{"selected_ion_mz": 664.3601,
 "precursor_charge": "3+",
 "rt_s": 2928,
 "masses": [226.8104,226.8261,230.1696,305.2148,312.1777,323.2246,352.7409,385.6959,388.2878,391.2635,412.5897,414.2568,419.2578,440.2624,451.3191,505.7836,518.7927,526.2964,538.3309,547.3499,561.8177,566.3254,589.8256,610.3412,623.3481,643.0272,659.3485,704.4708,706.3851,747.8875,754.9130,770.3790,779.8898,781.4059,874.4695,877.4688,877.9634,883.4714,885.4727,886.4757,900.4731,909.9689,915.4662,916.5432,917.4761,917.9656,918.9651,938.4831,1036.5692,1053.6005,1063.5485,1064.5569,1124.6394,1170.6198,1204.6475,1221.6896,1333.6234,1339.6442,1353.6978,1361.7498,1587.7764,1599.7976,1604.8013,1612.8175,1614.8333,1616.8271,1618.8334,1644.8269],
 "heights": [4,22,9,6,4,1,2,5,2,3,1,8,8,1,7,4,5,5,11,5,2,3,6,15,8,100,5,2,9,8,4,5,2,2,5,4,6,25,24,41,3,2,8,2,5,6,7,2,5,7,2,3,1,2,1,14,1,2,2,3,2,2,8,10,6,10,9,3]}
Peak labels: intact tag 305.21, a1 391.26, y4(2+) 414.26, b1 419.26, y1 451.32, y6-NH3(2+) 518.79, a2 538.33, b2 566.33, b3 623.35, p-CH4SO(3+) 643.03, b4-CH4SO 706.39, b4 770.38, b6-CH4SO 874.47, y6-NH3 1036.57, y6 1053.60, y7 1124.64, y8 1221.69, y10-CH4SO 1361.75
Candidate: (+304.21)-NFGM(+15.99)PAPEGYRK(+304.21) (0.99)
PTMs: a TMTpro tag on the N-terminus, oxidation on M4 and a TMTpro tag on K12; Molecular formula: C77[13C]14H141N19[15N]4O24S; Theoretical neutral mass: 1990.0592 Da; Explained intensity: 40%; Backbone bonds with an ion: 8 of 11; Observed mass: 1990.058 Da

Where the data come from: Protease: trypsin. The spectra were recorded on Orbitrap Fusion Lumos.